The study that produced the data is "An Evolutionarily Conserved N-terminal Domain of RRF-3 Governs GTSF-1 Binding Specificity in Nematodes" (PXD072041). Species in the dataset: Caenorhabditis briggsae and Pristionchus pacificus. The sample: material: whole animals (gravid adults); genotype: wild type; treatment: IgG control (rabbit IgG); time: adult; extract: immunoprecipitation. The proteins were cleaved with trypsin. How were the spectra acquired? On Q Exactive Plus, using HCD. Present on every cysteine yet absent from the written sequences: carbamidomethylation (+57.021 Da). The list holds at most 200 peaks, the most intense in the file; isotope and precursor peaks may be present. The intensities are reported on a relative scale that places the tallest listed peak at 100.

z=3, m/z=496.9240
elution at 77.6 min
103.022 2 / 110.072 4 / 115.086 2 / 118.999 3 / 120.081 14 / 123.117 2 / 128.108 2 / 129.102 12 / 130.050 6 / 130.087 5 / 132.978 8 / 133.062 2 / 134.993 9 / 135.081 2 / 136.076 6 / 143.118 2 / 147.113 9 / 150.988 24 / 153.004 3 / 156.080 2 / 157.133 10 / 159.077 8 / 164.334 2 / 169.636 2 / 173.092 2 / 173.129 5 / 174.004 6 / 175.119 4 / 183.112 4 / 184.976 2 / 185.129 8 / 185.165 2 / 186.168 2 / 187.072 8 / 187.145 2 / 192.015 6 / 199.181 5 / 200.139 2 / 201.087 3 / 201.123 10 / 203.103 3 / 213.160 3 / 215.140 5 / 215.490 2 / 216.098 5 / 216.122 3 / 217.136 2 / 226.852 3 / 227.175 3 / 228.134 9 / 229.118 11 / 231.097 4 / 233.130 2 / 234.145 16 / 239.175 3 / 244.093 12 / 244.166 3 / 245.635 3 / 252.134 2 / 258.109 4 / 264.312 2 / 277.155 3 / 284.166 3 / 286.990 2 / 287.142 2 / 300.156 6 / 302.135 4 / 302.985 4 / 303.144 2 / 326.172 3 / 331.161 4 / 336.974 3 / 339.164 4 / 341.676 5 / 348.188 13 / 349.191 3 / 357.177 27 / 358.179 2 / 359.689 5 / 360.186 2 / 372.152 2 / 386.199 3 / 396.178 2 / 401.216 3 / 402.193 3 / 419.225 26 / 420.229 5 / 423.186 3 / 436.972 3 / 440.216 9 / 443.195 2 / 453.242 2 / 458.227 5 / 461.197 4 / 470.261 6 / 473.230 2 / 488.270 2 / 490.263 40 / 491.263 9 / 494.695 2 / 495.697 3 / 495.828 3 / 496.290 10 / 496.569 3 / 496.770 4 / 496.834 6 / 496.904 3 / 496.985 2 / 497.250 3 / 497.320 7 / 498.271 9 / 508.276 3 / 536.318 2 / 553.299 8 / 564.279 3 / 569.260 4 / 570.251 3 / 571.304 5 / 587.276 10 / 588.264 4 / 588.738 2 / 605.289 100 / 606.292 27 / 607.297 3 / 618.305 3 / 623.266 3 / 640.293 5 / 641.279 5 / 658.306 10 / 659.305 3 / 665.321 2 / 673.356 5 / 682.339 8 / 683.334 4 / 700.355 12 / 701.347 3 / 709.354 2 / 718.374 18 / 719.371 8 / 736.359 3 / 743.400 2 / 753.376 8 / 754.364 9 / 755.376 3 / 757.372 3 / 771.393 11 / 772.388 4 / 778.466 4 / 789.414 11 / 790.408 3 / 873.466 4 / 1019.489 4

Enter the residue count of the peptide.
Number of residues: 14.

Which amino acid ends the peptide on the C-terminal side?
Lysine, i.e. K.

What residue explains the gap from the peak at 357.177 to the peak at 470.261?
The match is leucine or isoleucine (L/I): gap 113.084, residue mass 113.084.

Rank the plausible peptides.
INELTEALDAANSK - secure, 99%

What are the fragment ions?
129.102 y1-H2O
130.087 y1-NH3
147.113 y1
157.133 int(AL-CO)
159.077 int(DA-CO)
173.092 int(EA-CO)
185.129 int(AL)
187.072 int(DA)
187.145 int(LT-CO)
200.139 a2
201.087 int(EA)
201.123 int(LD-CO)
203.103 int(TE-CO)
215.140 int(LT)
216.098 int(NE-CO)
228.134 b2
229.118 int(LD)
231.097 int(TE)
234.145 y2
244.093 int(NE)
245.635 y5^2+
258.109 int(DAA)
300.156 int(ALD)
302.135 int(TEA)
331.161 y3-NH3
339.164 b3-H2O
348.188 y3
349.191 y3 iso1
357.177 b3
358.179 b3 iso1
359.689 y7^2+
372.152 int(DAAN)
386.199 y8-H2O^2+
401.216 y4-H2O
419.225 y4
420.229 y4 iso1
458.227 int(NELT)
470.261 b4
473.230 y5-NH3
490.263 y5
491.263 y5 iso1
553.299 b5-H2O
571.304 b5
587.276 y6-H2O
588.264 y6-NH3
605.289 y6
606.292 y6 iso1
607.297 y6 iso2
682.339 b6-H2O
700.355 b6
701.347 y7-NH3
718.374 y7
719.371 y7 iso1
753.376 b7-H2O
754.364 b7-NH3
771.393 b7
789.414 y8